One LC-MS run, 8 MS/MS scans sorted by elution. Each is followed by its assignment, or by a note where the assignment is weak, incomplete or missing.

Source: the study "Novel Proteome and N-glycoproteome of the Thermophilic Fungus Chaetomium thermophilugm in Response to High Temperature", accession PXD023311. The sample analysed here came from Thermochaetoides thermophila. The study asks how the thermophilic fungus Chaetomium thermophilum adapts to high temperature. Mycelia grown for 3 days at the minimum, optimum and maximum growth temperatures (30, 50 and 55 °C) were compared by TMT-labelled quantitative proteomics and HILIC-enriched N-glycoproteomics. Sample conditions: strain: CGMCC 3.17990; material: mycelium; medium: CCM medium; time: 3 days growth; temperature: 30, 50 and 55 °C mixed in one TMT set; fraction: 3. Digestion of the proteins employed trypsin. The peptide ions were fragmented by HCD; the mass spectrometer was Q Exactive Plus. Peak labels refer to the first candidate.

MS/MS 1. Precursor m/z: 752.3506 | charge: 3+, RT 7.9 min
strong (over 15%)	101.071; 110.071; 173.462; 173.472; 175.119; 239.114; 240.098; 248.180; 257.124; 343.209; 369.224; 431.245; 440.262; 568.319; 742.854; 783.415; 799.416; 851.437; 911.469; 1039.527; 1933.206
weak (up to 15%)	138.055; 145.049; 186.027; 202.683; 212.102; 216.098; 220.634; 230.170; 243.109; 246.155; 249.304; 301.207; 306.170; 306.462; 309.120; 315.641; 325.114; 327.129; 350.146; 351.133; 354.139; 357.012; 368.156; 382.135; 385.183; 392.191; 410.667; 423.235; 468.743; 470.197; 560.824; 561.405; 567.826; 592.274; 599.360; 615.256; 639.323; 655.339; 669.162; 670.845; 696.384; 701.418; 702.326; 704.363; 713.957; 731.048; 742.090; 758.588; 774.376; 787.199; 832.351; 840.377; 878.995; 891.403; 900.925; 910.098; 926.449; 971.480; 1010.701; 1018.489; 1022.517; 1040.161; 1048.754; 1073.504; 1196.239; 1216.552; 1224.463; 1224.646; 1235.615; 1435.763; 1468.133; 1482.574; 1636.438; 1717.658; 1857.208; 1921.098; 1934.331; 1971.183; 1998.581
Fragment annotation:
| m/z | ion |
|---|---|
| 175.119 | y1 |
| 246.155 | y2 |
| 343.209 | y3 |
| 440.262 | y4 |
| 220.634 | y4++ |
| 568.319 | y5 |
| 696.384 | y6 |
| 783.415 | y7 |
| 911.469 | y8 |
| 1039.527 | y9 |
| 216.098 | b3 |
| 423.235 | y4-NH3 |
| 639.323 | y11-H2O++ |
| 470.197 | b6-H2O |
| 101.071 | a2 |
| 385.183 | int QQQ |
Match: AGSNSASQEQQQQQSQQPPAR
Estimated confidence: high
Theoretical neutral mass: 2254.0323 Da
Intensity explained: 28%
Source protein: Putative GTP binding protein (CTHT_0027820, G0S788)
Position in protein: 98-118
Stretches of unproven order: A1-S3, N4-Q12

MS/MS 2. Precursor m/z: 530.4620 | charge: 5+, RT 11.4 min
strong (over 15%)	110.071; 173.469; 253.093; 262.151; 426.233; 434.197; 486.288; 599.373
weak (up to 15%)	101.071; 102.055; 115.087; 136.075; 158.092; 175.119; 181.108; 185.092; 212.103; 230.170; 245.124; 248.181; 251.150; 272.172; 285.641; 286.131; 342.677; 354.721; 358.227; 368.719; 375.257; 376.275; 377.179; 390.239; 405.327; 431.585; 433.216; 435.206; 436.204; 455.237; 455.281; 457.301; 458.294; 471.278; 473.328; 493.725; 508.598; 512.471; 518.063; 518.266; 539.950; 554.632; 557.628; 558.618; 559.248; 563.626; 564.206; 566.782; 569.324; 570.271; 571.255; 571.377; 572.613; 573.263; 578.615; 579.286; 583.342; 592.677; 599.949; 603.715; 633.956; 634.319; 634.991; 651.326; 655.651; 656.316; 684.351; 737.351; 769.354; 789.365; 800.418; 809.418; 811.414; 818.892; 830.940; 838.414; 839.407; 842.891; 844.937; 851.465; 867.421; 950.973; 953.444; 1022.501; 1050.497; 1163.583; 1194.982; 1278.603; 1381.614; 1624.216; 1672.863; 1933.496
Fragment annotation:
| m/z | ion |
|---|---|
| 175.119 | y1 |
| 262.151 | y2 |
| 377.179 | y3 |
| 434.197 | y4 |
| 571.255 | y5 |
| 286.131 | y5++ |
| 684.351 | y6 |
| 342.677 | y6++ |
| 599.949 | y17+++ |
| 358.227 | b1 |
| 486.288 | b2 |
| 599.373 | b3 |
| 368.719 | b4++ |
| 851.465 | b5 |
| 426.233 | b5++ |
| 809.418 | b13++ |
| 539.950 | b13+++ |
| 844.937 | b14++ |
| 563.626 | b14+++ |
| 655.651 | b16+++ |
| 158.092 | y1-NH3 |
| 245.124 | y2-NH3 |
| 566.782 | b8-NH3++ |
| 800.418 | b13-H2O++ |
| 458.294 | a2 |
| 571.377 | a3 |
| 212.103 | int PN |
| 251.150 | int LH |
| 253.093 | int HD |
| 455.237 | int PNSR |
| 101.071 | imm. Q |
| 102.055 | imm. E |
| 110.071 | imm. H |
| 230.170 | tag ion |
Match: [+229.1629]-QQLHDPNSRPGASAM[+15.9949]EIHGN[+0.9840]SR
Estimated confidence: high
Theoretical neutral mass: 2647.2724 Da
Intensity explained: 59%
Source protein: non-specific serine/threonine protein kinase (CTHT_0045140, G0S9A6)
Position in protein: 295-316
Stretches of unproven order: P6-S13, M15-E16

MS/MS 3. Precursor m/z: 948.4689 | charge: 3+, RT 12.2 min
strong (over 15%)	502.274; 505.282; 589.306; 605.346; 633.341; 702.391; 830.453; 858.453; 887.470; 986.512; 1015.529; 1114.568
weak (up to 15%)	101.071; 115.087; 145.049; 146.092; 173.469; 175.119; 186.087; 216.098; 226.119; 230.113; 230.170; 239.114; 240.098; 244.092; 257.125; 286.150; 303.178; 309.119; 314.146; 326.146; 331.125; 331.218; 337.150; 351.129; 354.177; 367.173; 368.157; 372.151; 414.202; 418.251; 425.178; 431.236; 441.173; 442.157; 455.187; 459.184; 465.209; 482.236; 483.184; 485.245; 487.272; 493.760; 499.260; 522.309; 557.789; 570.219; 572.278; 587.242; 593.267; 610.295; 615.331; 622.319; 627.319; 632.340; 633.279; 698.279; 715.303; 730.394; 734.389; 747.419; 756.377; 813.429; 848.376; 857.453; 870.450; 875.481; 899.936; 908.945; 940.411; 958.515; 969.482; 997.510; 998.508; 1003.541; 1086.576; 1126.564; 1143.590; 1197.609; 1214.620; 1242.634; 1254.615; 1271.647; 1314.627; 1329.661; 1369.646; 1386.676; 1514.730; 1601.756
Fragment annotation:
| m/z | ion |
|---|---|
| 175.119 | y1 |
| 303.178 | y2 |
| 431.236 | y3 |
| 502.274 | y4 |
| 589.306 | y5 |
| 702.391 | y6 |
| 830.453 | y7 |
| 887.470 | y8 |
| 1015.529 | y9 |
| 1143.590 | y10 |
| 1271.647 | y11 |
| 1386.676 | y12 |
| 1514.730 | y13 |
| 1601.756 | y14 |
| 331.218 | b1 |
| 418.251 | b2 |
| 505.282 | b3 |
| 633.341 | b4 |
| 730.394 | b5 |
| 858.453 | b6 |
| 986.512 | b7 |
| 1114.568 | b8 |
| 1242.634 | b9 |
| 1329.661 | b10 |
| 286.150 | y2-NH3 |
| 485.245 | y4-NH3 |
| 572.278 | y5-NH3 |
| 813.429 | y7-NH3 |
| 870.450 | y8-NH3 |
| 997.510 | y9-H2O |
| 998.508 | y9-NH3 |
| 499.260 | y9-H2O++ |
| 1126.564 | y10-NH3 |
| 1254.615 | y11-NH3 |
| 627.319 | y11-H2O++ |
| 1369.646 | y12-NH3 |
| 487.272 | b3-H2O |
| 615.331 | b4-H2O |
| 969.482 | b7-NH3 |
| 605.346 | a4 |
| 958.515 | a7 |
| 1086.576 | a8 |
| 186.087 | int QG |
| 216.098 | int SQ |
| 226.119 | int QP |
| 244.092 | int QD |
| 257.125 | int QQ |
| 314.146 | int QQG |
| 331.125 | int SQD |
| 354.177 | int QPQ |
| 372.151 | int QDQ |
| 459.184 | int QSQD |
| 482.236 | int QPQQ |
| 610.295 | int PQQQQ |
| 101.071 | imm. Q |
| 230.170 | tag ion |
Match: [+229.1629]-TSSQPQQQQSQDQQQGQLSAQQR
Estimated confidence: high
Theoretical neutral mass: 2842.3757 Da
Intensity explained: 80%
Source protein: Mitochondrial respiratory chain complexes assembly protein rca1-like protein (CTHT_0029080, G0S820)
Position in protein: 179-201
Specificity: one end was not made by the enzyme
Stretches of unproven order: none

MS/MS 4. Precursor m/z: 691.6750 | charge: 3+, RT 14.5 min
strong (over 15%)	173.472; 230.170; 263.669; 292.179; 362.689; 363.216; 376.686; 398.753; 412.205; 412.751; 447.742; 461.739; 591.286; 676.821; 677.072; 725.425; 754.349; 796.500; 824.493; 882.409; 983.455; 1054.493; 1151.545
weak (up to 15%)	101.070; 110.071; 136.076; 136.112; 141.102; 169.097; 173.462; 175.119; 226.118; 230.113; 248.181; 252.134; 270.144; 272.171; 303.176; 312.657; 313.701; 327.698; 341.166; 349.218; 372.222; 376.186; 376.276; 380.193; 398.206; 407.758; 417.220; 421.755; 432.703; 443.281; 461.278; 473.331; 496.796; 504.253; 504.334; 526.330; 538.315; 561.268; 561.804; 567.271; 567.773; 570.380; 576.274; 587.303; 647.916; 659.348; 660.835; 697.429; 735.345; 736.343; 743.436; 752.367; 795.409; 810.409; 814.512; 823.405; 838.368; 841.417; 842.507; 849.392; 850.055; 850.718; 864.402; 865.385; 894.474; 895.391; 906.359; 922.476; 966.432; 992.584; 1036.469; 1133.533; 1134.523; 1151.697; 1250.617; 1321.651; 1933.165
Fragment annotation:
| m/z | ion |
|---|---|
| 175.119 | y1 |
| 303.176 | y2 |
| 417.220 | y3 |
| 504.253 | y4 |
| 591.286 | y5 |
| 754.349 | y6 |
| 882.409 | y7 |
| 983.455 | y8 |
| 1054.493 | y9 |
| 1151.545 | y10 |
| 576.274 | y10++ |
| 1250.617 | y11 |
| 1321.651 | y12 |
| 312.657 | b3++ |
| 341.166 | b4++ |
| 752.367 | b5 |
| 376.686 | b5++ |
| 823.405 | b6 |
| 412.205 | b6++ |
| 922.476 | b7 |
| 461.739 | b7++ |
| 736.343 | y6-H2O |
| 864.402 | y7-H2O |
| 865.385 | y7-NH3 |
| 432.703 | y7-H2O++ |
| 966.432 | y8-NH3 |
| 1133.533 | y10-H2O |
| 1134.523 | y10-NH3 |
| 567.271 | y10-H2O++ |
| 526.330 | b3-H3PO4 |
| 263.669 | b3-H3PO4++ |
| 292.179 | b4-H3PO4++ |
| 735.345 | b5-NH3 |
| 327.698 | b5-H3PO4++ |
| 725.425 | b6-H3PO4 |
| 363.216 | b6-H3PO4++ |
| 824.493 | b7-H3PO4 |
| 412.751 | b7-H3PO4++ |
| 461.278 | b8-H3PO4++ |
| 992.584 | b9-H3PO4 |
| 496.796 | b9-H3PO4++ |
| 587.303 | b10-H2O++ |
| 795.409 | a6 |
| 894.474 | a7 |
| 141.102 | int PA-CO |
| 169.097 | int PA |
| 230.113 | int TQ |
| 252.134 | int PAT-H2O |
| 270.144 | int PAT |
| 398.206 | int PATQ |
| 561.268 | int PATQY |
| 101.070 | imm. Q |
| 136.076 | imm. Y |
| 230.170 | tag ion |
Match: [+229.1629]-RAS[+79.9663]GAAVPATQYSSNQR
Estimated confidence: high
Theoretical neutral mass: 2072.0003 Da
Intensity explained: 67%
Source protein: Bromo domain-containing protein (CTHT_0038800, G0S8N9)
Position in protein: 306-322
Stretches of unproven order: R1-S3

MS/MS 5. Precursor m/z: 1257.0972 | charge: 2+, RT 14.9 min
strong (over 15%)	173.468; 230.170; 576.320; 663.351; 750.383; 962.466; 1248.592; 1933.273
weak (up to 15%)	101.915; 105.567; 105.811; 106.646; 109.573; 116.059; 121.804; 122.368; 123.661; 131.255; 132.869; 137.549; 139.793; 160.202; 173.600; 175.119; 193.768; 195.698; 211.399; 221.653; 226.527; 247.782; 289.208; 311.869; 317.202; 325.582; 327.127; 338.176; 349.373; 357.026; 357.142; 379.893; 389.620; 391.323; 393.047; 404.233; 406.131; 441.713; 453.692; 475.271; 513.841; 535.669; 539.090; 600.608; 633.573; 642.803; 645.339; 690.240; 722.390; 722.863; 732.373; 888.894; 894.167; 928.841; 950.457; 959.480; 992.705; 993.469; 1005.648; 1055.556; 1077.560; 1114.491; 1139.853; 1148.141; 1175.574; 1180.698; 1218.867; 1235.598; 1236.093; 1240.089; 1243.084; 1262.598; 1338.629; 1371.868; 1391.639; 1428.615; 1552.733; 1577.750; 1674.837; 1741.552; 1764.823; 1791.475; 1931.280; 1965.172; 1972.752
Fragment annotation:
| m/z | ion |
|---|---|
| 175.119 | y1 |
| 950.457 | y9 |
| 1338.629 | y13 |
| 317.202 | b1 |
| 404.233 | b2 |
| 475.271 | b3 |
| 576.320 | b4 |
| 663.351 | b5 |
| 750.383 | b6 |
| 962.466 | b8 |
| 1175.574 | b10 |
| 1262.598 | b11 |
| 1764.823 | b16 |
| 645.339 | b5-H2O |
| 732.373 | b6-H2O |
| 289.208 | a1 |
| 722.390 | a6 |
| 1248.592 | precursor-NH3++ |
| 230.170 | tag ion |
Match: [+229.1629]-SSATSSPDNVSTEANSETTTAAR
Estimated confidence: high
Theoretical neutral mass: 2512.1728 Da
Intensity explained: 28%
Source protein: Uncharacterized protein (CTHT_0057340, G0SCI4)
Position in protein: 97-119
Stretches of unproven order: P7-D8, N9-V10, T12-A14, N15-S16, E17-A22

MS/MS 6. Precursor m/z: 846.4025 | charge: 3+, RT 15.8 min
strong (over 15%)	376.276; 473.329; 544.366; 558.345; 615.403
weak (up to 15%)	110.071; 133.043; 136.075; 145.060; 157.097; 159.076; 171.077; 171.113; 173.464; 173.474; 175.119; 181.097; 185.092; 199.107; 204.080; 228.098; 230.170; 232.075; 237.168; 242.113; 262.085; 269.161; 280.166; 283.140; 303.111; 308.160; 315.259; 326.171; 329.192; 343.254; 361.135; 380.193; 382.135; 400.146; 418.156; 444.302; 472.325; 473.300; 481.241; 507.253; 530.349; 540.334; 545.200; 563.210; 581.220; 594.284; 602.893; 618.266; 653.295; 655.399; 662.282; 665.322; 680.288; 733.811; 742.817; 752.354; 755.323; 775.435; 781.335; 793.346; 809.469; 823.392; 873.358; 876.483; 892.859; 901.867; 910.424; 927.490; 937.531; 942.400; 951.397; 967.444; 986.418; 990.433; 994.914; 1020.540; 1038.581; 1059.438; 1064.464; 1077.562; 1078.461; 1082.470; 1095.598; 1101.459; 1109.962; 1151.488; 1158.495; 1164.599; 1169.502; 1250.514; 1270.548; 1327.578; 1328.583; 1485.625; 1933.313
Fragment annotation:
| m/z | ion |
|---|---|
| 175.119 | y1 |
| 507.253 | y5 |
| 594.284 | y6 |
| 665.322 | y7 |
| 752.354 | y8 |
| 823.392 | y9 |
| 910.424 | y10 |
| 967.444 | y11 |
| 1082.470 | y12 |
| 1169.502 | y13 |
| 1270.548 | y14 |
| 1327.578 | y15 |
| 990.433 | y22++ |
| 343.254 | b1 |
| 444.302 | b2 |
| 558.345 | b3 |
| 655.399 | b4 |
| 809.469 | b6 |
| 937.531 | b7 |
| 1038.581 | b8 |
| 1095.598 | b9 |
| 1064.464 | y12-H2O |
| 1151.488 | y13-H2O |
| 540.334 | b3-H2O |
| 315.259 | a1 |
| 530.349 | a3 |
| 283.140 | int PGQ |
| 361.135 | int N[+0.9840]GTS |
| 380.193 | int PPGQ |
| 481.241 | int PPGQT |
| 230.170 | tag ion |
| 1328.583 | y15 isotope |
Match: [+229.1629]-ITNPPGQTGN[+0.9840]GTSN[+0.9840]GSASASGSTSR
Estimated confidence: fairly high
Theoretical neutral mass: 2536.1840 Da
Intensity explained: 35%
Source protein: Uncharacterized protein (CTHT_0074460, G0SI46)
Position in protein: 1021-1045
Stretches of unproven order: P5-G6, G21-S24

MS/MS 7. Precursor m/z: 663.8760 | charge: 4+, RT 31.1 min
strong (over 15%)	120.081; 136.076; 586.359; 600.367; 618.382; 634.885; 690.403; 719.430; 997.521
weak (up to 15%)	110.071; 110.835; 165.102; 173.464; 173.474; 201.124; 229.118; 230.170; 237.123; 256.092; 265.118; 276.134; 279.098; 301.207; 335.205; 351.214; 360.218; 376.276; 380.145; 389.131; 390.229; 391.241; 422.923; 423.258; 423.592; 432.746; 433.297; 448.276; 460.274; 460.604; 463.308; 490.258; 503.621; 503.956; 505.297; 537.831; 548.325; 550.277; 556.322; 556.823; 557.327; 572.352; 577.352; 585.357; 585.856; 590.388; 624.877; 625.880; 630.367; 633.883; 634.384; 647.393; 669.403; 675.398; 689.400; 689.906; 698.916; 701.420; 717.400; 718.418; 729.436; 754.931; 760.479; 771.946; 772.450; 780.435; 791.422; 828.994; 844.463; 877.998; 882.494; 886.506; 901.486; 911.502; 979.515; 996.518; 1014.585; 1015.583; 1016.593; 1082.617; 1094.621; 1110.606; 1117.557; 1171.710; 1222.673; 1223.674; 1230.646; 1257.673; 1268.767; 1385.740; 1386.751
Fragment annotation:
| m/z | ion |
|---|---|
| 376.276 | y1 |
| 463.308 | y2 |
| 600.367 | y3 |
| 585.357 | y6++ |
| 633.883 | y7++ |
| 422.923 | y7+++ |
| 301.207 | b1 |
| 448.276 | b2 |
| 505.297 | b3 |
| 618.382 | b4 |
| 719.430 | b5 |
| 882.494 | b6 |
| 997.521 | b7 |
| 1110.606 | b8 |
| 1257.673 | b9 |
| 1385.740 | b10 |
| 624.877 | y7-H2O++ |
| 689.400 | y8-NH3++ |
| 701.420 | b5-H2O |
| 979.515 | b7-H2O |
| 590.388 | a4 |
| 380.145 | int TYD |
| 110.071 | imm. H |
| 120.081 | imm. F |
| 136.076 | imm. Y |
| 230.170 | tag ion |
| 423.258 | y7+++ isotope |
| 585.856 | y6++ isotope |
| 634.384 | y7++ isotope |
| 689.906 | y8-NH3++ isotope |
| 1386.751 | b10 isotope |
Match: [+229.1629]-AFGLTYDIFQPPK[+229.1629]N[+0.9840]HSK[+229.1629] with an M+1 precursor
Estimated confidence: fairly high
Theoretical neutral mass: 2650.4728 Da
Intensity explained: 47%
Source protein: Uncharacterized protein (CTHT_0037870, G0S879)
Position in protein: 427-443
Stretches of unproven order: P12-N14

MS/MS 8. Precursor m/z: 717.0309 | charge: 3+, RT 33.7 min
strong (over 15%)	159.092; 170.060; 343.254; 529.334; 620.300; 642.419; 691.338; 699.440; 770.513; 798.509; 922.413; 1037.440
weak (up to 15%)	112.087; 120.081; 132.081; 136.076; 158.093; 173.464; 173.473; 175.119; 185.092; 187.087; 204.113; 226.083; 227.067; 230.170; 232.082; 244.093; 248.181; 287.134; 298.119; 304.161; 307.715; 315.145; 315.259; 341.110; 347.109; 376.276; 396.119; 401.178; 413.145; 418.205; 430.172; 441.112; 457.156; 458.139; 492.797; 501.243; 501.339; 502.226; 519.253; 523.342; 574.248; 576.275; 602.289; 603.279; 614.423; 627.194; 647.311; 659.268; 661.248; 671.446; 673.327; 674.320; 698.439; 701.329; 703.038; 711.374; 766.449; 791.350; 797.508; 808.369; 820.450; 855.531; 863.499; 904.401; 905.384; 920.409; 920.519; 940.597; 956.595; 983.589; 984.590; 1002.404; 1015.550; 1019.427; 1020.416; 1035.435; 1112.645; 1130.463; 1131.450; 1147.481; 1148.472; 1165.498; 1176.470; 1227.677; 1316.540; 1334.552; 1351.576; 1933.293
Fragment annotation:
| m/z | ion |
|---|---|
| 175.119 | y1 |
| 304.161 | y2 |
| 418.205 | y3 |
| 519.253 | y4 |
| 620.300 | y5 |
| 691.338 | y6 |
| 920.409 | y8 |
| 1035.435 | y9 |
| 343.254 | b1 |
| 529.334 | b2 |
| 642.419 | b3 |
| 699.440 | b4 |
| 798.509 | b5 |
| 984.590 | b6 |
| 1112.645 | b7 |
| 1227.677 | b8 |
| 158.093 | y1-NH3 |
| 287.134 | y2-NH3 |
| 401.178 | y3-NH3 |
| 501.243 | y4-H2O |
| 502.226 | y4-NH3 |
| 602.289 | y5-H2O |
| 603.279 | y5-NH3 |
| 673.327 | y6-H2O |
| 315.259 | a1 |
| 501.339 | a2 |
| 614.423 | a3 |
| 671.446 | a4 |
| 770.513 | a5 |
| 956.595 | a6 |
| 244.093 | int QD |
| 315.145 | int WQ |
| 430.172 | int WQD |
| 112.087 | imm. R-NH3 |
| 159.092 | imm. W |
| 230.170 | tag ion |
Match: [+229.1629]-IWLGVWQDNN[+0.9840]ATTNER with an M+2 precursor
Estimated confidence: medium
Also possible: [+229.1629]-IWLGVWQDN[+0.9840]NATTNER with an M+2 precursor (very low)
Source protein: glucan endo-1,3-beta-D-glucosidase (CTHT_0003990, G0RZS2)
Position in protein: 484-499